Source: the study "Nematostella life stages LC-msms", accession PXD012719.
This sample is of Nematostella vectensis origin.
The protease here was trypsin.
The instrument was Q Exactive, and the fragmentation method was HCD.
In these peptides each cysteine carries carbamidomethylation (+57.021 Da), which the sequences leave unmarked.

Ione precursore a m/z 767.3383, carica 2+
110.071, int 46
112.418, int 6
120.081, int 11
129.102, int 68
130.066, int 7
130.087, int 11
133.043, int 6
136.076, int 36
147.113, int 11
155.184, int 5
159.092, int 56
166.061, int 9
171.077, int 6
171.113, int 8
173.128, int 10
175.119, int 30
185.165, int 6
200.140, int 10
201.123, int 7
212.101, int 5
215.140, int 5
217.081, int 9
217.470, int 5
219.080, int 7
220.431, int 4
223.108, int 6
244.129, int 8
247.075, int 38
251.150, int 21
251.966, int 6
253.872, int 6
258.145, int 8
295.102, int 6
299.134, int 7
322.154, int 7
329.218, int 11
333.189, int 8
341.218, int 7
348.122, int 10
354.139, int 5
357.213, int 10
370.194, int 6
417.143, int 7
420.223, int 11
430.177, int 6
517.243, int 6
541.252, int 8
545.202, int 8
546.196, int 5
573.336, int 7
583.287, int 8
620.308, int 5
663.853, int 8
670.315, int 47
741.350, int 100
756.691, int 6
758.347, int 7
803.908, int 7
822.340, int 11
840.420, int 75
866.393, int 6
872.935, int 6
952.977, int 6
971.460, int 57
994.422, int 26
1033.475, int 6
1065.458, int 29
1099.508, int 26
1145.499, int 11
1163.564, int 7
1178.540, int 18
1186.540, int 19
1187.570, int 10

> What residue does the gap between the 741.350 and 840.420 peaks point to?
The spacing comes out at 99.070. That corresponds to valine (V), residue mass 99.068.

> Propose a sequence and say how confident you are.
MDTSQMVASYSSAR
Match probability: 0.99

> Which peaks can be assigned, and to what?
{"y1": 175.119, "y3": 333.189, "y4": 420.223, "y5": 583.287, "y6": 670.315, "y7": 741.350, "y8": 840.420, "y9": 971.460, "y10": 1099.508, "y11": 1186.540, "b2": 247.075, "b3": 348.122, "y10-H2O++": 541.252, "b4-H2O": 417.143, "b5-H2O": 545.202, "a2": 219.080, "internal-VA": 171.113, "internal-DT": 217.081, "internal-VAS": 258.145, "imm. Y": 136.076}

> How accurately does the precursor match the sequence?
With a calculated m/z of 767.3372, the error comes to +1.4 ppm.

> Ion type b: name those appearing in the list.
b2 and b3.

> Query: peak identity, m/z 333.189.
The identity of the m/z 333.189 peak is y3: the last 3 residues (SAR), charge 1+.

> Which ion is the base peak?
m/z 741.350 corresponds to y7, i.e. the last 7 residues (ASYSSAR), charge 1+.